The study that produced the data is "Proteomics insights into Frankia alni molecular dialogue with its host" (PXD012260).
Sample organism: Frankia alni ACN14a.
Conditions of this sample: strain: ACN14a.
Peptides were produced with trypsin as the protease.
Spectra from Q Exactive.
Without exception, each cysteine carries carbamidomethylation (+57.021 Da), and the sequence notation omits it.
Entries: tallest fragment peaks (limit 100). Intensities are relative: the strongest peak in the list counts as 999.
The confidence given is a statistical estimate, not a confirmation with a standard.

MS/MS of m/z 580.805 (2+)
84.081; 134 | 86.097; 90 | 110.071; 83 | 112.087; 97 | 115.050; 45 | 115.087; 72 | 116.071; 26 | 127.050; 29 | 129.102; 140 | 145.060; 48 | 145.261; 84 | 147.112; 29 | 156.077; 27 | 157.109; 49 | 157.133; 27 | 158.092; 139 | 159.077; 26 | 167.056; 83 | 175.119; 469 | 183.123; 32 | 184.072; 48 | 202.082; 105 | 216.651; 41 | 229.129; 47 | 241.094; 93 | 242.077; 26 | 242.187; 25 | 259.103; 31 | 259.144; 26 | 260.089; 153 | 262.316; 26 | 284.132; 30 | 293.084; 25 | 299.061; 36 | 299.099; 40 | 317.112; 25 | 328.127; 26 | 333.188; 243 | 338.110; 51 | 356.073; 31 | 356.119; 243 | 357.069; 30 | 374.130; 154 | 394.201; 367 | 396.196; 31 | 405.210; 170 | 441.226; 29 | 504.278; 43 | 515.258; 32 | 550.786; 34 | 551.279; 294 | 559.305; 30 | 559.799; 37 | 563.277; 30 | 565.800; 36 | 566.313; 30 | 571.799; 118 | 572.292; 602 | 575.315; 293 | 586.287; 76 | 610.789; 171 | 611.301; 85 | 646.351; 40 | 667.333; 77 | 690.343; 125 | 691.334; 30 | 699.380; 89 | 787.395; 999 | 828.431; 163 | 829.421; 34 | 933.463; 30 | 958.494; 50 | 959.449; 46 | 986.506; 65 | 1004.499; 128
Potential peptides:
1. RASAEALESAR 99%
Formula: C46H81N17O18
Theoretical neutral mass: 1159.5945 Da
Matched intensity: 35%
Bonds covered: 7 of 10
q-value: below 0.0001
From protein: Ribosome-binding factor A (rbfA, Q0RDS6)
Observed mass: 1159.595 Da
Fragment matches:
175.119 → y1
333.188 → y3
575.315 → y5
646.351 → y6
933.463 → y9
1004.499 → y10
515.258 → b5
586.287 → b6
699.380 → b7
828.431 → b8
157.109 → y1-18
158.092 → y1-17
229.129 → y2-17
571.799 → p-18^2+
572.292 → p-17^2+
86.097 → imm(L/I)
112.087 → imm(R-17)